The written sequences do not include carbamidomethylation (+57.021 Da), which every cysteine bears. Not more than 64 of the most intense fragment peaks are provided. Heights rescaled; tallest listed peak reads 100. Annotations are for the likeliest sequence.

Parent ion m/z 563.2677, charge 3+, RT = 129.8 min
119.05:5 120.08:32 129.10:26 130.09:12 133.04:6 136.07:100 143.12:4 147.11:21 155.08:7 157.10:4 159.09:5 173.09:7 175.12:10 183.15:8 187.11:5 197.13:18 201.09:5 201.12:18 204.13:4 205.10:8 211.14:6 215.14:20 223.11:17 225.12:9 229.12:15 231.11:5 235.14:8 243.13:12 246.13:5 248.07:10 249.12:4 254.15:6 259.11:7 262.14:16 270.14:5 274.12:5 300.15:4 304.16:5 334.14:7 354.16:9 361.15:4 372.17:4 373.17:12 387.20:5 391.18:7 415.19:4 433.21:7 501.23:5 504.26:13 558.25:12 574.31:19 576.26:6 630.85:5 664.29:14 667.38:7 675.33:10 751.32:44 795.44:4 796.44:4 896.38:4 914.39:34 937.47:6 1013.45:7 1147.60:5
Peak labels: y1 +K at 147.11 | y2 +D at 262.14 | y3 +E at 391.18 | y4 +L at 504.26 | y5 +C at 664.29 | y6 +S at 751.32 | y7 +Y at 914.39 | y8 +V at 1013.45 | b2 +EL at 243.13 | b3 +E at 372.17 | b5 +FG at 576.26 | b6 +V at 675.33 | y1-H2O at 129.10 | y1-NH3 at 130.09 | y3-H2O at 373.17 | y7-H2O at 896.38 | b2-H2O at 225.12 | b3-H2O at 354.16 | b4-H2O at 501.23 | b5-H2O at 558.25 | a2 at 215.14 | internal-GV at 157.10 | internal-FG at 205.10 | internal-CL-CO at 246.13 | internal-SC at 248.07 | internal-CL at 274.12 | internal-FGV at 304.16 | internal-EFG at 334.14 | internal-SCL at 361.15 | internal-EFGV at 433.21 | imm F at 120.08 | imm C(cam) at 133.04 | imm Y at 136.07
Best hit: ELEFGVVYSCLEDK
Match probability: 99%
Formula: C75H114N16O26S; Calculated monoisotopic mass: 1686.7811 Da; Mass error: +0.1 ppm; Matched intensity: 68%; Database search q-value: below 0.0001; Protein match: Inositol-1-monophosphatase (LOC115570187, A0A671WEN1); Location: 119-132; Organism: Sparus aurata; Observed mass: 1686.781 Da

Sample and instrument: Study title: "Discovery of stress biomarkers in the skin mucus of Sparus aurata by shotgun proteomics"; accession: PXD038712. Sampled organism(s): Sparus aurata. Sample details: material: skin mucus; treatment: repeated net-handling. Digestion was done with trypsin. Instrument: Q Exactive.